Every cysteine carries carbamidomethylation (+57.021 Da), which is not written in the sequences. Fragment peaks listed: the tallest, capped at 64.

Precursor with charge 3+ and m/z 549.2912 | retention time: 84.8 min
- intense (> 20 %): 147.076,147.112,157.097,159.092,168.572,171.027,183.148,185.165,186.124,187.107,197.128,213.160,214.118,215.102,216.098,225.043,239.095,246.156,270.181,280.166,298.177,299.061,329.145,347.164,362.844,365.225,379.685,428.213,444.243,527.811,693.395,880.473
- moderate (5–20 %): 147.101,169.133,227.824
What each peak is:
147.112	y1
159.092	Imm-W
186.124	a2
214.118	b2
329.145	b3
428.213	b4
693.395	y6
Putative peptide: NVDVEPIWSQLFAK
Certainty: 0.85
Error: +0.4 ppm
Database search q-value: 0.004
Protein: Large ribosomal subunit protein P1 (MMYC01_201111, A0A175WEH6)
Location: 35-48
Protein's organism: Madurella mycetomatis
Precursor neutral mass: 1644.852 Da
Peptide ends: one end was not made by the enzyme

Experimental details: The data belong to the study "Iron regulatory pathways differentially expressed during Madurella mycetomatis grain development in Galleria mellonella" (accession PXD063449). Organism: Madurella mycetomatis. Sample details: strain: MM55; material: mycelia; treatment: iron limitation; time: 7 days; medium: iron-deplete yeast nitrogen base with glucose and glutamine, pH 6.5; extract: SDS lysate, FASP tryptic digest. Cleaved with trypsin. Acquisition: HCD on Q Exactive.